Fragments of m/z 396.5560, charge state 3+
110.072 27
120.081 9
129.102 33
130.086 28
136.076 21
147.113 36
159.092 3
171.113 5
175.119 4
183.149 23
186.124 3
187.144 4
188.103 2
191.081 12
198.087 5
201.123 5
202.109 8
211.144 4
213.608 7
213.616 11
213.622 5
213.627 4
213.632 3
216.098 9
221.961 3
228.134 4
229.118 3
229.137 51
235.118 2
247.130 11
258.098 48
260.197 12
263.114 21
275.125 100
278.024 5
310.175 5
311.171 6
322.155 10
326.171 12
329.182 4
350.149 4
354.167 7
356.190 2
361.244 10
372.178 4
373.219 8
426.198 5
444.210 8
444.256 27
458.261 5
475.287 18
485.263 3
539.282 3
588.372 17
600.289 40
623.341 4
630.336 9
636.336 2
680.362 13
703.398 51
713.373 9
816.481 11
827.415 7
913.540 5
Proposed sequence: HHPLDLNTLK
Conf.: 99%
Runners-up: none
Molecular formula: C53H86N16O15; Precursor mass error: +0.3 ppm; Matched intensity: 62%; Bonds covered: 8 of 9; Precursor neutral mass: 1186.646 Da
Fragment ions: y1 = 147.11, y2 = 260.20, y3 = 361.24, y4 = 475.29, y5 = 588.37, y6 = 703.40, y7 = 816.48, y8 = 913.54, b2 = 275.13, b3 = 372.18, b4 = 485.26, b5 = 600.29, b6 = 713.37, b7 = 827.42, y1-18 = 129.10, y1-17 = 130.09, y4-17 = 458.26, b3-18 = 354.17, a2 = 247.13, internal PL-28 = 183.15, internal NT-28 = 188.10, internal NT-18 = 198.09, internal LD-28 = 201.12, internal PL = 211.14, internal NT = 216.10, internal LN = 228.13, internal LD = 229.12, internal HP = 235.12, internal LNT-18 = 311.17, internal PLD = 326.17, internal LNT = 329.18, internal DLNT = 444.21, imm. H = 110.07

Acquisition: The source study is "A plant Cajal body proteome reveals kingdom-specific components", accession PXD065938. The material is from Nicotiana benthamiana. Recorded for this sample: material: leaf; extract: streptavidin-enriched biotinylated proteins; treatment: biotin labelling; method: Q Exactive HF, top7; pooled peak list. Digestion protease: trypsin. These are deconvoluted peaks, so an ion of higher charge, the precursor included, can appear at its 1+ m/z.